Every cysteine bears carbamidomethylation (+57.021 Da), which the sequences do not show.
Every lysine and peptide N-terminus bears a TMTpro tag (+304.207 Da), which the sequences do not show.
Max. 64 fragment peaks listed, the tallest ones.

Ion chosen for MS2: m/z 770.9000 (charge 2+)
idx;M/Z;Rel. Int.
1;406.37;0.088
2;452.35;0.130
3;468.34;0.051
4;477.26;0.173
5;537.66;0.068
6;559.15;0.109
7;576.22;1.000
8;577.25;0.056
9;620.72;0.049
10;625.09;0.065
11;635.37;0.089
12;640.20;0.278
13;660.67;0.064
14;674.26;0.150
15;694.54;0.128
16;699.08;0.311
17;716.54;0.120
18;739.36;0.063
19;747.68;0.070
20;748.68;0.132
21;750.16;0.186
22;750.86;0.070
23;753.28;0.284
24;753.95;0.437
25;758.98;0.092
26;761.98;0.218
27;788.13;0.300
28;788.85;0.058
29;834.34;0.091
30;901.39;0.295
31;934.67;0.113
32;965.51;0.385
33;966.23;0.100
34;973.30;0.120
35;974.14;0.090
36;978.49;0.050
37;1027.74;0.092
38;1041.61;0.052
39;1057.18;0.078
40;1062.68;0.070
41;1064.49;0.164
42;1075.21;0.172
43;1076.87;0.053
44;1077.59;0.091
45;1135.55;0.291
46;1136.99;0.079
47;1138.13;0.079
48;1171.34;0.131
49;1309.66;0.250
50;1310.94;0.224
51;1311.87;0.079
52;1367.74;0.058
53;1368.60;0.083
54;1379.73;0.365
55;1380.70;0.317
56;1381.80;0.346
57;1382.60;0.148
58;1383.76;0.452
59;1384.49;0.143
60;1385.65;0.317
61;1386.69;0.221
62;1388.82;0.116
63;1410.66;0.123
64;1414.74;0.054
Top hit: TAYLPDNTEGR
Posterior probability: 99%
Elemental formula: C60[13C]7H106N16[15N]2O23
Error: +0.0 ppm
Matched intensity: 35%
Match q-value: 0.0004
From protein: E3 ubiquitin-protein ligase DTX3L (Dtx3l, Q3UIR3)
Organism: Mus musculus
Measured neutral mass: 1539.785 Da
Order not fixed by the main ion series: P5-D6, N7-E9, G10-R11
Interpreted peaks:
576.22  y_5
901.39  y_8
1064.49  y_9
1135.55  y_10
406.37  b_1
477.26  b_2
640.20  b_3
753.28  b_4
965.51  b_6
1309.66  b_9
674.26  y_6-NH3
559.15  y_5-NH3 or y_10-H2O^2
761.98  p-H2O^2
577.25  y_5 13C

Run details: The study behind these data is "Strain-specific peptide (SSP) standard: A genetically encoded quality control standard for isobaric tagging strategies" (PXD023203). Sample origin: Mus musculus. The proteins had been digested by trypsin. Instrument: Orbitrap Eclipse (fragmentation by CID). Fragments were measured at unit resolution, so match them within 0.5 m/z.